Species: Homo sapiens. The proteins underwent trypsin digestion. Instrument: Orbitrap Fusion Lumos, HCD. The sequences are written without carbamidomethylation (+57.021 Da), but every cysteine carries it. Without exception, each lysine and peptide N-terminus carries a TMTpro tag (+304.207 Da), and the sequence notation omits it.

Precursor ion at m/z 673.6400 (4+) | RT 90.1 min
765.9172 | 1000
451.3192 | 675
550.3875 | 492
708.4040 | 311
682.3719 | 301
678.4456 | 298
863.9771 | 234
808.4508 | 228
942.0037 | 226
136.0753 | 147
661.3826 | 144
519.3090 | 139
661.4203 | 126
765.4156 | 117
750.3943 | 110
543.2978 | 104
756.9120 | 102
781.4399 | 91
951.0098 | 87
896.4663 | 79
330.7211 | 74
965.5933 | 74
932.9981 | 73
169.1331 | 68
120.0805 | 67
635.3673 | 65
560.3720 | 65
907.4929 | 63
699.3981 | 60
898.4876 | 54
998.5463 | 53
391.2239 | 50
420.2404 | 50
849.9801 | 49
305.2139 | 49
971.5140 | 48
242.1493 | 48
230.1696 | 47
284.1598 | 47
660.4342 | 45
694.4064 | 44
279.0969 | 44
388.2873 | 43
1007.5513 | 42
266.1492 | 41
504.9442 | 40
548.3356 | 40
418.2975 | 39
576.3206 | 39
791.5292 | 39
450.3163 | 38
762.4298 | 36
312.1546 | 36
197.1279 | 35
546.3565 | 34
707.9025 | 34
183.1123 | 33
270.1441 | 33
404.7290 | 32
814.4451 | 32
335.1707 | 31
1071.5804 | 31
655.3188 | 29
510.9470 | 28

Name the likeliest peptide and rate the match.
DVYVDSKDPVSSLQVK
P(correct): 99%

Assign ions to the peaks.
- 451.3192: y1
- 550.3875: y2
- 678.4456: y3
- 791.5292: y4
- 965.5933: y6
- 420.2404: b1
- 519.3090: b2
- 682.3719: b3
- 781.4399: b4
- 896.4663: b5
- 708.4040: b7^2
- 765.9172: b8^2
- 814.4451: b9^2
- 863.9771: b10^2
- 907.4929: b11^2
- 951.0098: b12^2
- 1007.5513: b13^2
- 1071.5804: b14^2
- 660.4342: y3-H2O
- 661.4203: y3-NH3
- 699.3981: b7-H2O^2
- 756.9120: b8-H2O^2
- 898.4876: b11-H2O^2
- 942.0037: b12-H2O^2
- 998.5463: b13-H2O^2
- 169.1331: int. PV-CO
- 197.1279: int. PV
- 242.1493: int. LQ
- 266.1492: int. PVS-H2O
- 284.1598: int. PVS
- 312.1546: int. DPV
- 548.3356: int. KD
- 635.3673: int. DSK
- 750.3943: int. DSKD
- 136.0753: imm. Y
- 305.2139: tag ion

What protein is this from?
NADH dehydrogenase [ubiquinone] 1 alpha subcomplex assembly factor 4 (NDUFAF4, Q9P032), residues 67 to 82.

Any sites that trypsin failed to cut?
1 missed: after K7.

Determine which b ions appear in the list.
b1, b2, b3, b4, b5, b7, b8, b9, b10, b11, b12, b13 and b14.